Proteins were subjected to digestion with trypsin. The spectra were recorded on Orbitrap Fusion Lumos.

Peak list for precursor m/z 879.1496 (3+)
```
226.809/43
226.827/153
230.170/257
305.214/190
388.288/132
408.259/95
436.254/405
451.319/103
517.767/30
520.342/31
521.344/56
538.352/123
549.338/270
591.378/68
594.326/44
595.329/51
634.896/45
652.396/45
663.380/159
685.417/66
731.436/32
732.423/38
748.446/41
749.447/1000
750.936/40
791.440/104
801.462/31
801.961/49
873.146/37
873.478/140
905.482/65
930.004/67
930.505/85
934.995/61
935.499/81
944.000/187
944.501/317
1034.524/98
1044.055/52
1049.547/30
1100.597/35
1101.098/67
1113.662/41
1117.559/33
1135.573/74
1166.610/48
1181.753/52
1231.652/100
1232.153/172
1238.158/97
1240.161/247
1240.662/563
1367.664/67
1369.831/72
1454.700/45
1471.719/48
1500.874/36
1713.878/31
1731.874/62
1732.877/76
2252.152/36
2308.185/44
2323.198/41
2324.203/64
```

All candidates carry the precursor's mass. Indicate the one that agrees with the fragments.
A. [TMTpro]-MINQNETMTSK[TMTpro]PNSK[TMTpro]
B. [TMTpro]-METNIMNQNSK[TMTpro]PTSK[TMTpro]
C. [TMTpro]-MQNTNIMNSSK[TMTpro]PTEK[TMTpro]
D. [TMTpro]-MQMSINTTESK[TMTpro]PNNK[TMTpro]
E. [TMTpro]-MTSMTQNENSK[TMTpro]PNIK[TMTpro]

Choose A, [TMTpro]-MINQNETMTSK[TMTpro]PNSK[TMTpro].

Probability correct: 99%
Peak identities: 749.45: y4; 436.25: b1; 944.50: b11++ isotope; 549.34: b2; 305.21: whole tag; 944.00: b11++; 663.38: b3; 873.48: prec-NH3+++; 538.35: y2; 791.44: b4; 451.32: y1; 1034.52: b6; 408.26: a1; 935.50: b11-H2O++ isotope; 1135.57: b7; 1369.83: y7; 591.38: y5++; 1101.10: y14++ isotope; 1367.66: b9; 685.42: y7++; 905.48: b5; 935.00: b11-H2O++; 521.34: a2; 1044.06: y13++; 1181.75: y5; 801.96: y9++ isotope; 634.90: y6++; 1454.70: b10; 652.40: y3; 750.94: y8++; 732.42: y4-NH3; 873.15: prec-H2O+++; 1500.87: y8; 1100.60: y14++; 1117.56: b7-H2O; 731.44: y4-H2O; 520.34: y2-H2O; 801.46: y9++; 1049.55: b13++